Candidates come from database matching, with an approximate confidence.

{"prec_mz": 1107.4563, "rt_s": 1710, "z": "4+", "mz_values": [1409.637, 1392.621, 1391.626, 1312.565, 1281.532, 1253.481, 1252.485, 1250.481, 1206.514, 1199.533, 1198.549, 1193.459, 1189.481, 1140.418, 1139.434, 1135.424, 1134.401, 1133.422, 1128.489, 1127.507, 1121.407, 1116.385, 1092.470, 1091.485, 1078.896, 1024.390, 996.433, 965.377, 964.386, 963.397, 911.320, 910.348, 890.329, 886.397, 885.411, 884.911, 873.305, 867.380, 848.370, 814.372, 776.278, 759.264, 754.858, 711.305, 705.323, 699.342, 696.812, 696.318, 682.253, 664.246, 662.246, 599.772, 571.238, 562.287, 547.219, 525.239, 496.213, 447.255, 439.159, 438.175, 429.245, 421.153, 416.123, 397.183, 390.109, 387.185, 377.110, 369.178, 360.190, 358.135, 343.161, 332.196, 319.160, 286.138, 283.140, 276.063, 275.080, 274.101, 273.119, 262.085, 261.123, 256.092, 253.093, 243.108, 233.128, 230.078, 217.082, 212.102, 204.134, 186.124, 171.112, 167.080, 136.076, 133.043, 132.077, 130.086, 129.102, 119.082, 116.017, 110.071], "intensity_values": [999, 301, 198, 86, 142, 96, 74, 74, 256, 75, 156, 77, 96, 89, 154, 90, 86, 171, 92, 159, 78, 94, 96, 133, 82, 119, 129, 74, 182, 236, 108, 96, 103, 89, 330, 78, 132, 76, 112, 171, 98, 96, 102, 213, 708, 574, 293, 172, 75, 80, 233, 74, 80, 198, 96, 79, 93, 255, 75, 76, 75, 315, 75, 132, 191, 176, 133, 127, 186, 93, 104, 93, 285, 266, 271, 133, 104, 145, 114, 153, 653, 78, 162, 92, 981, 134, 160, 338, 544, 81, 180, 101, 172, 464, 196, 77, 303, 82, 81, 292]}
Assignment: IGDTC(+57.02)DNNQDIDEDGHQNN(+0.98)LDNC(+57.02)PYVPNANQADHDKDGK
Est. probability: 0.25
Close rivals: IGDTC(+57.02)DNNQDIDEDGHQN(+0.98)NLDNC(+57.02)PYVPNANQADHDKDGK (0.25); IGDTC(+57.02)DNNQ(+0.98)DIDEDGHQNNLDNC(+57.02)PYVPNANQADHDKDGK (0.20); IGDTC(+57.02)DNNQDIDEDGHQ(+0.98)NNLDNC(+57.02)PYVPNANQADHDKDGK (0.15); something else (0.15)
Localization is not certain.
Peak labels, assuming the first: 110.071 immonium H | 129.102 y1-H2O | 130.086 y1-NH3 | 133.043 immonium C(cam) | 136.076 immonium Y | 171.112 b2 | 186.124 y2-H2O | 204.134 y2 | 212.102 internal-PN | 217.082 internal-DT | 230.078 internal-DN | 233.128 internal-PY-CO | 243.108 internal-NQ | 253.093 internal-DH | 256.092 internal-GDT-H2O | 261.123 internal-PY | 262.085 internal-TC(+57.02) | 274.101 internal-GDT | 275.080 internal-NC(+57.02) | 276.063 internal-C(+57.02)D | 283.140 internal-PNA | 286.138 b3 | 319.160 y3 | 343.161 internal-NN(+0.98)L | 358.135 internal-NQD | 360.190 internal-PYV | 369.178 b4-H2O | 377.110 internal-DTC(+57.02) | 387.185 b4 | 390.109 internal-C(+57.02)DN | 397.183 internal-PNAN | 421.153 internal-C(+57.02)PY | 429.245 y4-H2O | 438.175 internal-DGHQ | 439.159 internal-EDGH | 447.255 y4 | 496.213 internal-DHDK | 525.239 internal-PNANQ | 547.219 b5 | 562.287 y5 | 599.772 y11++ | 662.246 b6 | 696.318 y13-H2O++ | 696.812 y13-NH3++ | 699.342 y6 | 705.323 y13++ | 754.858 y14++ | 759.264 b7-NH3 | 776.278 b7 | 814.372 y7 | 867.380 y8-H2O | 873.305 b8-NH3 | 884.911 y16++ | 885.411 y8 | 890.329 b8 | 964.386 b17++ | 996.433 y9-NH3 | 1078.896 b19++ | 1116.385 b10-NH3 | 1127.507 y10 | 1133.422 b10 | 1198.549 y11 | 1312.565 y12 | 1391.626 y13-H2O | 1392.621 y13-NH3 | 1409.637 y13

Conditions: Sample source (organism): Homo sapiens. Sample details: strain: HUVEC (primary human umbilical vein endothelial cells); material: cell culture supernatant (secretome); treatment: interleukin-1 beta; method: shotgun LC-MS/MS, Q Exactive. Proteins were digested with trypsin. Fragmentation method: HCD.